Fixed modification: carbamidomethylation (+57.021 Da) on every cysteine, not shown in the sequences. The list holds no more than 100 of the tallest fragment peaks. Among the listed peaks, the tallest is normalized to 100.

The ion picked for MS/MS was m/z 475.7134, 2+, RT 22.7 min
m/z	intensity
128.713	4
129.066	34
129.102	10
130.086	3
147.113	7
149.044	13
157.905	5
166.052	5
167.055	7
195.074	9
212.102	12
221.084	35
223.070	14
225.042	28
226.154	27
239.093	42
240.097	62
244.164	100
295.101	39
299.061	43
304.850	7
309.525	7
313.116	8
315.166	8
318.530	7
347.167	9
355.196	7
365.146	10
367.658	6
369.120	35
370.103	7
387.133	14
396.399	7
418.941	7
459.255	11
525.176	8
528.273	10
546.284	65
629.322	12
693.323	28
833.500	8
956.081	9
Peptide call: EQM(ox)SSQPK [99%]
Modifications: oxidation on M3
Chemical formula: C37H63N11O16S
Theoretical neutral mass: 949.4175 Da
Mass error: -5.5 ppm
Explained intensity: 47%
Bonds covered: 5 of 7
Protein's organism: Homo sapiens
Precursor neutral mass: 949.412 Da
Order not shown by the fragments: E1-Q2, S5-Q6
Peak assignments: y1-H2O 129.10, y1-NH3 130.09, y1 147.11, y2-H2O 226.15, b2-H2O 240.10, y2 244.16, y6-CH4SO++ 315.17, y6++ 347.17, y3-NH3 355.20, b3-H2O 387.13, y4 459.26, y5-H2O 528.27, y5 546.28, y6-CH4SO 629.32, y6 693.32

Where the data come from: organism=Homo sapiens. Proteolytic enzyme: trypsin. Fragmentation was done with HCD.